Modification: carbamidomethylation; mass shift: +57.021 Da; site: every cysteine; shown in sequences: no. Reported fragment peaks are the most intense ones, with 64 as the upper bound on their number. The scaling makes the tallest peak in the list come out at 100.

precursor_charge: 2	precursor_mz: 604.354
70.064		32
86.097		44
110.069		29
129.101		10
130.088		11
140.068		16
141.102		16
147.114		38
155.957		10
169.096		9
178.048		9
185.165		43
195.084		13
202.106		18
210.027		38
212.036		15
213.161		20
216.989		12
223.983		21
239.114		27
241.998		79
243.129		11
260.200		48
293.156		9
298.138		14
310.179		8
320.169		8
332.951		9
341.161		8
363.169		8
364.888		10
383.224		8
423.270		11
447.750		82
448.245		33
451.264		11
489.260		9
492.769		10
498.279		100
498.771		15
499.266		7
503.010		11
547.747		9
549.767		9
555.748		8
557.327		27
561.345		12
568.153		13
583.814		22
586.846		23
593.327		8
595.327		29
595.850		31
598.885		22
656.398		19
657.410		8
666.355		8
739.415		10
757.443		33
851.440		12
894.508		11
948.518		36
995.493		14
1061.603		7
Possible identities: {"VITHTVPAELK": "confident"}
PTMs: none; Intensity explained: 54%; Bond coverage: 7 of 10; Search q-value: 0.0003; Source protein: Large ribosomal subunit protein uL3 (rplC, I3R7Q9); Location: 143-153; Measured neutral mass: 1206.693 Da; Stretches of unproven order: V1-I2, P7-E9
Identified fragments:
70.064  P immonium
86.097  L/I immonium
110.069  H immonium
129.101  y1-H2O
130.088  y1-NH3
141.102  int PA-CO
147.114  y1
169.096  int PA
185.165  a2
213.161  b2
239.114  int TH
260.200  y2
298.138  int PAE
423.270  a4
447.750  y8++
451.264  b4
498.279  y9++
557.327  y5
595.850  parent-NH3++
656.398  y6
757.443  y7
894.508  y8
948.518  b9
1061.603  b10

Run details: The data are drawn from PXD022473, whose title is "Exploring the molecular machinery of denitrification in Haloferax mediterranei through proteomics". The specimen is from Haloferax mediterranei ATCC 33500. The sample: strain: R-4 (ATCC 33500); material: membrane fraction (detergent micelles); genotype: wild type; treatment: anaerobic with 50 mM nitrate (denitrifying); time: 6 days anaerobic incubation; medium: 20% salt water with 0.5% yeast extract; extract: Triton X-100 solubilised membrane proteins; method: reversed-phase peptide LC, positive ESI QTOF, Auto MS/MS. Digestion enzyme: trypsin. Ion dissociation was performed by CID.